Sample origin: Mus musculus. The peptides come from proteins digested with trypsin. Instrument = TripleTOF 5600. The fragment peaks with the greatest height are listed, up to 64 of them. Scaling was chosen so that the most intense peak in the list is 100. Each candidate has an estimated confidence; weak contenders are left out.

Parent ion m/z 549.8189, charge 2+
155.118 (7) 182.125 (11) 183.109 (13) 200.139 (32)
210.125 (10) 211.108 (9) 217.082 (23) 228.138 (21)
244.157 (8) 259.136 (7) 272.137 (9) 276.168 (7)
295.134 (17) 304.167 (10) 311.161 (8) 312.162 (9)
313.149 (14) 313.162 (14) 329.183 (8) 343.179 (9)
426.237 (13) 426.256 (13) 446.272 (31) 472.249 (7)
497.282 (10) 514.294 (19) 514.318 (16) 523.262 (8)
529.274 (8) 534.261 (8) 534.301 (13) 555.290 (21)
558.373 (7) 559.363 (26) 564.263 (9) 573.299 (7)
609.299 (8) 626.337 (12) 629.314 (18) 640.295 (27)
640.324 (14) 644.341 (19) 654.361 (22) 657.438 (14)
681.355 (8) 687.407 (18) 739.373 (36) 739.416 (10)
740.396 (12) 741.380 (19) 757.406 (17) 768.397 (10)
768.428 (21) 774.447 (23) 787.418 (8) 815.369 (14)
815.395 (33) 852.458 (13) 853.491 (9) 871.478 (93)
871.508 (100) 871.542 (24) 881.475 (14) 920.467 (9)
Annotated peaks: {"276.168": "y2 +TR", "446.272": "y4 +AV", "559.363": "y5 +I", "687.407": "y6 +Q", "774.447": "y7 +S", "871.508": "y8 +P", "228.138": "b2 +QV", "259.136": "y2-NH3", "757.406": "y7-NH3", "853.491": "y8-H2O", "210.125": "b2-H2O", "211.108": "b2-NH3", "200.139": "a2", "329.183": "int. SQI", "426.237": "int. PSQI"}
Likeliest peptide: QVPSQIAVTR
Est. probability: 99%
Not ruled out: none found
Modified residues: none
Calculated monoisotopic mass: 1097.6193 Da
Precursor error: +3.6 ppm
Bond coverage: 6 of 9
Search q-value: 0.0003
Protein: Leucine-rich PPR motif-containing protein, mitochondrial (Lrpprc, Q6PB66)